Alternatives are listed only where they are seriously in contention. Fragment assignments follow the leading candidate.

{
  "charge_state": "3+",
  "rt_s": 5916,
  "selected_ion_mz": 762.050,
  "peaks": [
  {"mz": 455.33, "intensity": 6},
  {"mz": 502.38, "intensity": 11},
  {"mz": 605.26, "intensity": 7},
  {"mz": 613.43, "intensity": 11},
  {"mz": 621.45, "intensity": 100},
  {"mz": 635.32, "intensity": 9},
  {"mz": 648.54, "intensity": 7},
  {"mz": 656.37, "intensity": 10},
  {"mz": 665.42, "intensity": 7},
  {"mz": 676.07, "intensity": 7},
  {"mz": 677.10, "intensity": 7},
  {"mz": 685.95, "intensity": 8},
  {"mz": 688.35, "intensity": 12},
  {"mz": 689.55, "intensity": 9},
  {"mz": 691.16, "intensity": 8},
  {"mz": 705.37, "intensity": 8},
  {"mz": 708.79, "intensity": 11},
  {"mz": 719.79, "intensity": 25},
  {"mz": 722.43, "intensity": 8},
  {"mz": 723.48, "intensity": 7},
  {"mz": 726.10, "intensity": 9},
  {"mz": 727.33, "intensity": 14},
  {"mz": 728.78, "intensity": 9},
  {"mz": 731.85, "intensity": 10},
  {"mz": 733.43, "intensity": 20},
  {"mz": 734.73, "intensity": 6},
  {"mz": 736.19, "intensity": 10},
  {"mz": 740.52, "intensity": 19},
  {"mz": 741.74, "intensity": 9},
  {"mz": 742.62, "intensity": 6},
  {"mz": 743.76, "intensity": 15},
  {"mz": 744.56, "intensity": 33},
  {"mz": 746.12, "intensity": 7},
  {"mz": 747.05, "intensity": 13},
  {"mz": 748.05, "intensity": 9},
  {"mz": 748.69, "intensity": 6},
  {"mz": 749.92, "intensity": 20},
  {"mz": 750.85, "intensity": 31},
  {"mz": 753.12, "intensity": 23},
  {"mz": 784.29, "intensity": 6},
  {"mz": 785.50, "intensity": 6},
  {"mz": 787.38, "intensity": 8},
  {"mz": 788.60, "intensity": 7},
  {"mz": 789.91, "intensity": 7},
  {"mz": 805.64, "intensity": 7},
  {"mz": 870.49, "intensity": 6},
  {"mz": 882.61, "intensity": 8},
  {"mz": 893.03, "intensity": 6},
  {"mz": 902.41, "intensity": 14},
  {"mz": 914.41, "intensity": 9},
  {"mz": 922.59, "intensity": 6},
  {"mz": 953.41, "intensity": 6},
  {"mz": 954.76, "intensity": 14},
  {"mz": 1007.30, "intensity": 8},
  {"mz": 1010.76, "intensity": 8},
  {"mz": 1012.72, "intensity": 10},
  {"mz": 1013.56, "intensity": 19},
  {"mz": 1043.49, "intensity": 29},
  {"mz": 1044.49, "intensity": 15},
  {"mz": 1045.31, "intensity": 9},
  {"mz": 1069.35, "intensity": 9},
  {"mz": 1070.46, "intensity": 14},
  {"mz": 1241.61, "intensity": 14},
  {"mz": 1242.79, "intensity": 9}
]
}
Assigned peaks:
* 502.38 = y4+
* 688.35 = y5+
* 787.38 = y6+
* 902.41 = y7+
* 1241.61 = y10+
* 621.45 = y10++
* 685.95 = y11++
* 750.85 = y12++
* 1007.30 = y16++
* 656.37 = b5+
* 785.50 = b6+
* 914.41 = b7+
* 1043.49 = b8+
* 635.32 = b10++
* 740.52 = b12-H2O++
* 789.91 = b13-H2O++
* 1044.49 = b8+ M+1
* 1242.79 = y10+ M+1
Possible peptides:
1. [+43.0058]-EVKQQEEEPEIDVWELLK - about even
2. EVK[+43.0058]QQEEEPEIDVWELLK - less likely

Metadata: The sample was taken from Mus musculus. The sample: strain: C57BL/6J; material: soleus muscle; treatment: hindlimb unloading. Proteins were digested with trypsin. Instrument of acquisition: LTQ Orbitrap Elite. Fragment masses are of low resolution, good to about 0.5 m/z.